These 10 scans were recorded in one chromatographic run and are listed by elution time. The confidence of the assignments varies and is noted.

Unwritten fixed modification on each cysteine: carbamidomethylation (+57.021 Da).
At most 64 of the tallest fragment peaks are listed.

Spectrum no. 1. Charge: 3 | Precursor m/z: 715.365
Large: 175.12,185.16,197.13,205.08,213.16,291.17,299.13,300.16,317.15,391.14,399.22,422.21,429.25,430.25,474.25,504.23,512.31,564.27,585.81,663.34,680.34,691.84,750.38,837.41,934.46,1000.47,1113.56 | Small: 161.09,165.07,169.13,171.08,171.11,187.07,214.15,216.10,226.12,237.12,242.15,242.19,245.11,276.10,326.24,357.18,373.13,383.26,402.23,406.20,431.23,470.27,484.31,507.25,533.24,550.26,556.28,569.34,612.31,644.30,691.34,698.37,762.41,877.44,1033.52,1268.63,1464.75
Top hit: LKEN(deam)GHPVAYVGDVVGTGSSR via the M+1 peak
Certainty: good, 90%
Theoretical neutral mass: 2142.0705 Da
Matched intensity: 25%
Neutral mass: 2143.073 Da (M+1 peak)
Stretches of unproven order: L1-K2, E3-H6, P7-A9, G18-S20
Fragment assignments: 175.12 is y1, 406.20 is y4, 507.25 is y5, 564.27 is y6, 663.34 is y7, 762.41 is y8, 877.44 is y9, 934.46 is y10, 1033.52 is y11, 242.19 is b2, 680.34 is b6, 474.25 is b9 2+, 691.34 is b13 2+, 216.10 is internal GTG, 691.84 is b13 2+ isotope

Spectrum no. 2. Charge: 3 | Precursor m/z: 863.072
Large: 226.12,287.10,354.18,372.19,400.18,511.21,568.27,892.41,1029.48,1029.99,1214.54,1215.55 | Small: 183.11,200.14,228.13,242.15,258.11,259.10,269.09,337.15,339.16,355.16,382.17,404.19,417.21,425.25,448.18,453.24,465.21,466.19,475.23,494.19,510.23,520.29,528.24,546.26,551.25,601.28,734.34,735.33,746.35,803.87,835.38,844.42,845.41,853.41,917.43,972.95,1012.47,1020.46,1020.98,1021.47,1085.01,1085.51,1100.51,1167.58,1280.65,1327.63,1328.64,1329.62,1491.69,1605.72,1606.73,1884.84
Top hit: DGNLQPQQVDYIN(deam)AHGTSTAANDR via the M+1 peak
Certainty: fair, 65%
Alternative assignments: DGNLQPQQ(deam)VDYINAHGTSTAANDR via the M+1 peak (speculative, 15%); DGNLQPQQVDYINAHGTSTAANDR via the M+2 peak (speculative, 10%)
Either deamidation, or the instrument picked a heavier isotope.
Neutral mass: 2586.194 Da (M+1 peak)
Fragment assignments, taking the likeliest candidate: 404.19 is y3, 475.23 is y4, 546.26 is y5, 734.34 is y7, 835.38 is y8, 892.41 is y9, 1029.48 is y10, 1100.51 is y11, 1215.55 is y12, 1328.64 is y13, 1491.69 is y14, 746.35 is y14 2+, 1606.73 is y15, 803.87 is y15 2+, 853.41 is y16 2+, 917.43 is y17 2+, 1029.99 is y19 2+, 287.10 is b3, 400.18 is b4, 528.24 is b5, 1020.98 is b19 2+, 972.95 is y18-NH3 2+, 1021.47 is y19-NH3 2+, 1085.01 is y20-H2O 2+, 1085.51 is y20-NH3 2+, 269.09 is b3-H2O, 382.17 is b4-H2O, 510.23 is b5-H2O, 511.21 is b5-NH3, 735.33 is b7-H2O, 1012.47 is b19-NH3 2+, 259.10 is a3, 226.12 is internal QP, 228.13 is internal NL, 242.15 is internal LQ, 354.18 is internal QPQ, 568.27 is internal PQQVD

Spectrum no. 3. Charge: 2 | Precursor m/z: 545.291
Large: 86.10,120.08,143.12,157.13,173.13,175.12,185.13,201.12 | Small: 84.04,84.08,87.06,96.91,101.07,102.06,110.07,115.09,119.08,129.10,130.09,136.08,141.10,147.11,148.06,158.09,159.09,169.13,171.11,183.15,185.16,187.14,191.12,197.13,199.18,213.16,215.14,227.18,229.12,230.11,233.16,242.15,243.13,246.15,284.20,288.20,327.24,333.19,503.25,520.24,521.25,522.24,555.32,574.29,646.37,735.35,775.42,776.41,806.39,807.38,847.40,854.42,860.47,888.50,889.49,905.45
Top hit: LAVACELWK
Certainty: fair, 70%
Neutral mass: 1088.567 Da
Fragment assignments: 147.11 is y1, 333.19 is y2, 735.35 is y5, 806.39 is y6, 905.45 is y7, 185.13 is b2, 284.20 is b3, 129.10 is y1-H2O, 130.09 is y1-NH3, 157.13 is a2, 242.15 is internal AVA, 84.04 is imm(E-H2O), 84.08 is imm(K-NH3), 86.10 is imm(L/I), 102.06 is imm(E), 159.09 is imm(W)

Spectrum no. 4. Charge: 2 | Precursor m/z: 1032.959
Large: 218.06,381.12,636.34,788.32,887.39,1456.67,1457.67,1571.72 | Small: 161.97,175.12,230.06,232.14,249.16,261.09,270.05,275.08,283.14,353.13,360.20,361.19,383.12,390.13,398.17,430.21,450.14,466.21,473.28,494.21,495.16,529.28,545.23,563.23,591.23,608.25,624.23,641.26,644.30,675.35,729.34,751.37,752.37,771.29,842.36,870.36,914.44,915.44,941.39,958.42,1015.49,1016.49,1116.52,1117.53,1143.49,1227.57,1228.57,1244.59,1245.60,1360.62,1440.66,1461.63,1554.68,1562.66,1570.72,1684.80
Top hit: CGYINPDQTTYDYIQGR via the M+1 peak
Certainty: good, 90%
Alternative assignments: CGYINPDQ(deam)TTYDYIQGR (speculative, 5%)
Either deamidation, or the instrument picked a heavier isotope.
Theoretical neutral mass: 2062.9055 Da
Matched intensity: 57%
Neutral mass: 2063.903 Da (M+1 peak)
Stretches of unproven order: C1-G2, P6-D7, Q8-T9
Fragment assignments, taking the likeliest candidate: 175.12 is y1, 232.14 is y2, 360.20 is y3, 473.28 is y4, 636.34 is y5, 751.37 is y6, 914.44 is y7, 1015.49 is y8, 1244.59 is y10, 1456.67 is y12, 1570.72 is y13, 218.06 is b2, 381.12 is b3, 494.21 is b4, 608.25 is b5, 1227.57 is y10-NH3, 591.23 is b5-NH3, 353.13 is a3, 466.21 is a4, 752.37 is y6 isotope, 915.44 is y7 isotope, 1016.49 is y8 isotope, 1228.57 is y10-NH3 isotope, 1245.60 is y10 isotope, 1457.67 is y12 isotope, 1571.72 is y13 isotope

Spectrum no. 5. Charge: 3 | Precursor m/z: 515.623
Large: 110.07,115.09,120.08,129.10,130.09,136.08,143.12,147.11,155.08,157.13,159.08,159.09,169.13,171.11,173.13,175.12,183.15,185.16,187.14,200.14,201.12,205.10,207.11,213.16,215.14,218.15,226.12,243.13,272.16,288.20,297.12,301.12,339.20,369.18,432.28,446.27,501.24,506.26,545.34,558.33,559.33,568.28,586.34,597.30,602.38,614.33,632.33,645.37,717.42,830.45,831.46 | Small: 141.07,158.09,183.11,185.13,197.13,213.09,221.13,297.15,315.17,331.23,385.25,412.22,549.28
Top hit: FGAPQIVNDGITIAK via the M+1 peak
Certainty: firm, 99%
Theoretical neutral mass: 1542.8406 Da
Matched intensity: 43%
Neutral mass: 1543.847 Da (M+1 peak)
Stretches of unproven order: F1-G2, A3-P4, G10-I11
Fragment assignments: 147.11 is y1, 218.15 is y2, 331.23 is y3, 432.28 is y4, 602.38 is y6, 717.42 is y7, 831.46 is y8, 586.34 is y11 2+, 205.10 is b2, 501.24 is b5, 614.33 is b6, 129.10 is y1-H2O, 130.09 is y1-NH3, 200.14 is y2-H2O, 201.12 is y2-NH3, 597.30 is b6-NH3, 226.12 is internal GAP, 272.16 is internal GIT, 297.15 is internal APQ, 339.20 is internal PQI, 120.08 is imm(F)

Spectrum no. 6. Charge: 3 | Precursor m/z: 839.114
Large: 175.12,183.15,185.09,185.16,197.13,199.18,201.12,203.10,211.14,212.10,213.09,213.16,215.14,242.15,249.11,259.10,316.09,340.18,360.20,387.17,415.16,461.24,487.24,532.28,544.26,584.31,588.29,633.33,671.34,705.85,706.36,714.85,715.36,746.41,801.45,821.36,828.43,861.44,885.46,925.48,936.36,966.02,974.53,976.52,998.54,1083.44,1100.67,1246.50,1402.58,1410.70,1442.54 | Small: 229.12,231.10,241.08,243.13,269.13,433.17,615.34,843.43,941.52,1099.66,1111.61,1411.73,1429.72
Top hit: no reliable match
Neutral mass: 2514.320 Da

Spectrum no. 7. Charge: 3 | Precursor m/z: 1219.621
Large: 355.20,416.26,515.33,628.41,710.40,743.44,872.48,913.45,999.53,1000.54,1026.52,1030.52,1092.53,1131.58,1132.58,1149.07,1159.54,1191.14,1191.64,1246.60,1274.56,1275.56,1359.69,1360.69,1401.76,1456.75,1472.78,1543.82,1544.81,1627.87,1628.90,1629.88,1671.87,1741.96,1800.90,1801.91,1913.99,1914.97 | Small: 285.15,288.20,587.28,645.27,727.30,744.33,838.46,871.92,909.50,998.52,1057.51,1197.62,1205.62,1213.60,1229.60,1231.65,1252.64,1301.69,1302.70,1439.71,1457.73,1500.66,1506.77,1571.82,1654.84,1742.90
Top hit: ANVNDMVSKAEDPEKILEQ(deam)AIIDMQEDLVQLR via the M+1 peak
Certainty: good, 85%
Alternative assignments: ANVNDMVSKAEDPEKILEQAIIDMQEDLVQLR via the M+2 peak (speculative, 5%)
Either deamidation, or the instrument picked a heavier isotope.
Theoretical neutral mass: 3654.8121 Da
Matched intensity: 68%
Neutral mass: 3655.841 Da (M+1 peak)
Stretches of unproven order: A1-V3, N4-D5, S8-E11, P13-E14, K15-I16, E18-Q19, L31-R32
Fragment assignments, taking the likeliest candidate: 288.20 is y2, 416.26 is y3, 515.33 is y4, 628.41 is y5, 743.44 is y6, 872.48 is y7, 1000.54 is y8, 1131.58 is y9, 1246.60 is y10, 1359.69 is y11, 1472.78 is y12, 1543.82 is y13, 1801.91 is y15, 1914.97 is y16, 1191.64 is y20 2+, 1456.75 is y25 2+, 1571.82 is y27 2+, 285.15 is b3, 645.27 is b6, 744.33 is b7, 1159.54 is b11, 1274.56 is b12, 1500.66 is b14, 1092.53 is b20 2+, 1149.07 is b21 2+, 1205.62 is b22 2+, 1229.60 is y10-NH3, 1654.84 is y14-H2O, 727.30 is b7-NH3, 1213.60 is p-NH3 3+, 355.20 is internal PEK, 710.40 is internal PEKILE, 1132.58 is y9 isotope, 1275.56 is b12 isotope, 1360.69 is y11 isotope

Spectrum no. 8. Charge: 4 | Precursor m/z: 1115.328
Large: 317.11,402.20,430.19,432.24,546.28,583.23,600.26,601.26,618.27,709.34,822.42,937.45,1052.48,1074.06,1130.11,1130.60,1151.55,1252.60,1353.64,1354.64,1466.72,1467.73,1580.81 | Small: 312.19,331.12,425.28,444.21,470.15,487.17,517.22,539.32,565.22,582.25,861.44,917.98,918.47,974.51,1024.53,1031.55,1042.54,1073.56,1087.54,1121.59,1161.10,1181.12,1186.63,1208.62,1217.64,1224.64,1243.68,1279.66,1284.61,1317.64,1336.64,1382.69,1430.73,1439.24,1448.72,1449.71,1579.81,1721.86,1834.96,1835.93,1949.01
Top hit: SRNLQHEVWGDRINTLLPVVHADNSDSANLDNVM(ox)ELLVR via the M+2 peak
Certainty: speculative, 35%
Alternative assignments: SRN(deam)LQHEVWGDRINTLLPVVHADNSDSANLDNVM(ox)ELLVR via the M+1 peak (speculative, 5%)
Either deamidation, or the instrument picked a heavier isotope.
Neutral mass: 4457.283 Da (M+2 peak)
Fragment assignments, taking the likeliest candidate: 1217.64 is y10, 1042.54 is b28 3+, 1087.54 is y9-NH3, 1224.64 is b21-NH3 2+

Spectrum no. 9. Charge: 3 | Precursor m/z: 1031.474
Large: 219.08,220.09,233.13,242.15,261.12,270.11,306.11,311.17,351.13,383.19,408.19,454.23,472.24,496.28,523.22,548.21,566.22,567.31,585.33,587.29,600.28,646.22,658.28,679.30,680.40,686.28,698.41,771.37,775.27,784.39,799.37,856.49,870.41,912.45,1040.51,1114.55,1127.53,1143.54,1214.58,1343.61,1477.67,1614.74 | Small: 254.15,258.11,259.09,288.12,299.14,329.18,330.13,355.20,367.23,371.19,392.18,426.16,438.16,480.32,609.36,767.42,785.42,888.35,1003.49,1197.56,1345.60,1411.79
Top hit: EASIALLSNEDAEEAAPYFDYIIQSMSN via the M+1 peak
Certainty: good, 90%
Theoretical neutral mass: 3090.4016 Da
Matched intensity: 60%
Neutral mass: 3091.400 Da (M+1 peak)
Stretches of unproven order: E1-S3, I4-A5, S8-D11, E14-A16, P17-I22, S27-N28
Fragment assignments: 220.09 is y2, 351.13 is y3, 438.16 is y4, 566.22 is y5, 679.30 is y6, 1477.67 is y12, 288.12 is b3, 472.24 is b5, 585.33 is b6, 698.41 is b7, 1143.54 is b11, 1214.58 is b12, 1343.61 is b13, 1614.74 is b16, 548.21 is y5-H2O, 270.11 is b3-H2O, 383.19 is b4-H2O, 454.23 is b5-H2O, 567.31 is b6-H2O, 680.40 is b7-H2O, 767.42 is b8-H2O, 1197.56 is b12-NH3, 306.11 is internal SMS, 311.17 is internal IQS-H2O, 329.18 is internal IQS, 330.13 is internal AEE, 392.18 is internal DYI, 408.19 is internal PYF, 426.16 is internal YFD, 523.22 is internal PYFD, 686.28 is internal PYFDY, 799.37 is internal PYFDYI

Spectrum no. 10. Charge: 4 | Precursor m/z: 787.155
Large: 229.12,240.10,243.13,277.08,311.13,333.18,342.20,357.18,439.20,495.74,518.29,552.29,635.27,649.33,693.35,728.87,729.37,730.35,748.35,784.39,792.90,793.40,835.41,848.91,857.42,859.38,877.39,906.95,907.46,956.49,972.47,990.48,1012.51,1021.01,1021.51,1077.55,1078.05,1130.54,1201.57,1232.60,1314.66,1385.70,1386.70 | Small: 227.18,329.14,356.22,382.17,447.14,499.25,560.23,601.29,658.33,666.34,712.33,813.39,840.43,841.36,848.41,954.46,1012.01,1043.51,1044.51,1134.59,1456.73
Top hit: M(ox)ESTLGLEIIEVVEQAAIASAHWMGKGEK via the M+2 peak
Certainty: firm, 99%
Theoretical neutral mass: 3142.5679 Da
Matched intensity: 88%
Neutral mass: 3144.591 Da (M+2 peak)
Stretches of unproven order: M1-E2, S3-G6, G25-K26, G27-K29
Fragment assignments: 333.18 is y3, 518.29 is y5, 649.33 is y6, 835.41 is y7, 972.47 is y8, 1043.51 is y9, 1130.54 is y10, 1201.57 is y11, 601.29 is y11 2+, 1314.66 is y12, 1385.70 is y13, 693.35 is y13 2+, 1456.73 is y14, 728.87 is y14 2+, 792.90 is y15 2+, 857.42 is y16 2+, 906.95 is y17 2+, 956.49 is y18 2+, 1021.01 is y19 2+, 1077.55 is y20 2+, 277.08 is b2, 635.27 is b6, 748.35 is b7, 877.39 is b8, 990.48 is b9, 1232.60 is b11, 954.46 is y8-H2O, 784.39 is y15-NH3 2+, 848.41 is y16-H2O 2+, 848.91 is y16-NH3 2+, 1012.01 is y19-H2O 2+, 560.23 is b5-H2O, 813.39 is b8-CH4SO, 859.38 is b8-H2O, 227.18 is internal II, 229.12 is internal EV, 243.13 is internal LE, 311.13 is internal EQA-H2O, 329.14 is internal EQA, 342.20 is internal IEV, 356.22 is internal LEI, 357.18 is internal VEQ, 729.37 is y14 2+ isotope, 793.40 is y15 2+ isotope, 907.46 is y17 2+ isotope, 1012.51 is y19-H2O 2+ isotope, 1021.51 is y19 2+ isotope, 1044.51 is y9 isotope, 1078.05 is y20 2+ isotope, 1386.70 is y13 isotope

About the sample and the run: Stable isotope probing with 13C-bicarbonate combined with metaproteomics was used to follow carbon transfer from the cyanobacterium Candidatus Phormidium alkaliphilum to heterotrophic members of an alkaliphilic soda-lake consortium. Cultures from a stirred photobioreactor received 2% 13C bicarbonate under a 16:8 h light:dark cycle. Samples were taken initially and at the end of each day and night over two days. The proteins underwent trypsin digestion. Fragmentation: HCD; instrument: Q Exactive.